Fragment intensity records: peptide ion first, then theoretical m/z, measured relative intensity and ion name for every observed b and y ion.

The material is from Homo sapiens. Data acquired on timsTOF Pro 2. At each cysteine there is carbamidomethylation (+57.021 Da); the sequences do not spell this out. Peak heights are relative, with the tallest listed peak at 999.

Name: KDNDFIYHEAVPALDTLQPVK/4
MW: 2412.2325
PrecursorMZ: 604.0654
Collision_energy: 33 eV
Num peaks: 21
343.234 891 y3
471.293 476 y4
473.199 827 b4
517.241 999 b8^2+
581.762 448 b9^2+
584.377 404 y5
617.280 651 b10^2+
620.267 288 b5
666.815 639 b11^2+
685.424 516 y6
715.341 647 b12^2+
733.352 491 b6
750.859 631 b13^2+
759.420 451 y14^2+
800.451 308 y7
896.415 431 b7
913.535 503 y8
984.572 348 y9
1033.474 40 b8
1162.516 248 b9
1233.553 431 b10

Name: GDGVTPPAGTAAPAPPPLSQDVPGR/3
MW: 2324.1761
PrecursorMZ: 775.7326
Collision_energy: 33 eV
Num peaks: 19
329.193 108 y3
430.193 314 b5
527.246 300 b6
533.288 414 y10^2+
581.814 999 y11^2+
671.347 261 y6
695.336 216 b8
701.378 435 y14^2+
752.357 369 b9
758.379 132 y7
853.405 343 b10
924.442 190 b11
948.502 345 y20^2+
968.516 311 y9
995.479 322 b12
1065.569 308 y10
1092.532 266 b13
1162.621 214 y11
1163.569 224 b14

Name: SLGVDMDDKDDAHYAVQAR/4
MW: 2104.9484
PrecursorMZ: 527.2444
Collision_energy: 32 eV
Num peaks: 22
258.145 521 b3
374.215 407 y3
422.725 310 y7^2+
458.243 395 y8^2+
473.283 312 y4
481.218 159 b9^2+
515.757 450 y9^2+
544.320 999 y5
573.270 272 y10^2+
603.281 253 b6
637.318 656 y11^2+
694.831 568 y12^2+
707.383 393 y6
718.308 218 b7
752.345 341 y13^2+
817.865 398 y14^2+
844.442 258 y7
866.878 360 b16^2+
875.378 365 y15^2+
915.480 125 y8
1030.506 147 y9
1145.533 334 y10

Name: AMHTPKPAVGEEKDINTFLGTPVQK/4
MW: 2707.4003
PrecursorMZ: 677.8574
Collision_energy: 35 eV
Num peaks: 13
340.144 999 b3
441.191 939 b4
471.293 992 y4
560.284 919 b11^2+
572.340 827 y5
609.348 73 y11^2+
629.362 840 y6
666.339 192 b6
742.446 615 y7
859.952 973 y15^2+
1022.042 708 y19^2+
1104.605 390 y10
1119.565 212 b11

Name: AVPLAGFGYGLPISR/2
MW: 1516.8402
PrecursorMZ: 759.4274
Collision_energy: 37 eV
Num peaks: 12
472.288 524 y4
509.308 373 b6
585.372 325 y5
642.393 936 y6
656.377 587 b7
805.457 145 y7
862.478 999 y8
876.461 53 b9
1009.547 630 y9
1066.568 218 y10
1137.605 470 y11
1347.742 480 y13

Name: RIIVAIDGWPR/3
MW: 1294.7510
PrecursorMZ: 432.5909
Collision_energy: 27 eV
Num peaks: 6
383.277 807 b3
515.273 919 y4
553.382 999 b5
630.299 893 y5
743.383 728 y6
838.515 304 b8

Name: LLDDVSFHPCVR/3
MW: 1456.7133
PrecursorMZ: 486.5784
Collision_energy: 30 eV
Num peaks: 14
342.202 313 b3
434.218 290 y3
451.719 516 y7^2+
457.229 279 b4
501.253 348 y8^2+
531.271 999 y4
616.280 521 y10^2+
642.308 390 b11^2+
668.330 274 y5
672.822 723 y11^2+
790.398 223 b7
815.398 324 y6
902.430 417 y7
1001.499 194 y8